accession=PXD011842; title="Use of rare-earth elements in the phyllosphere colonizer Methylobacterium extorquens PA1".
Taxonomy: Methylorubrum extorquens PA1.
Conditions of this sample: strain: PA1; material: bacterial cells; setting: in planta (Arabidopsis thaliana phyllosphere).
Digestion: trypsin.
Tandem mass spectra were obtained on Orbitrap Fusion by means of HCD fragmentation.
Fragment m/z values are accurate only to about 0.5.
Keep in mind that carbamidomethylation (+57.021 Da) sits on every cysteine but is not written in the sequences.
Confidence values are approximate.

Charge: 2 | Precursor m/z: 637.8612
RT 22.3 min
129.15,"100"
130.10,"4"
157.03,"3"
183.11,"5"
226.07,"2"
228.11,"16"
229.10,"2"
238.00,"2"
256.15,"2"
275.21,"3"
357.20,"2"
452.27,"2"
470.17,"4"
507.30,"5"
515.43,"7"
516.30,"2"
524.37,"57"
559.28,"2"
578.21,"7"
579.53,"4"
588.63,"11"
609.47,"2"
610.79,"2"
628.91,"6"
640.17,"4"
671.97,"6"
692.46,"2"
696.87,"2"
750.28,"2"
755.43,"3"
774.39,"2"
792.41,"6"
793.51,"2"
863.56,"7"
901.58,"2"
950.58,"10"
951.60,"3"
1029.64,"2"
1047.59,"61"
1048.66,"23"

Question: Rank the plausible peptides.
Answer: VKPSATIAMTQK [0.99]

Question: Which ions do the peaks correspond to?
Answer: y(1)-H2O (129.15), b(2) (228.11), y(2) (275.21), y(4) (507.30), y(10)(2+) (524.37), y(5) (578.21), y(11)(2+) (588.63), precursor-H2O(2+) (628.91), y(7)-H2O (774.39), y(7) (792.41), y(7) isotope (793.51), y(8) (863.56), y(9) (950.58), y(9) isotope (951.60), y(10)-H2O (1029.64), y(10) (1047.59), y(10) isotope (1048.66)

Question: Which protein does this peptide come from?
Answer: Aminotransferase (BK022_13195, A0A1S1P8P9), residues 11 to 22; the same sequence is also encoded elsewhere (other genes: 1).

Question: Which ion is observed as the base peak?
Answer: The peak at m/z 129.15 is assigned to y(1)-H2O, which represents the last residue (K), charge 1+ after loss of water.

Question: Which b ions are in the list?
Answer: b2.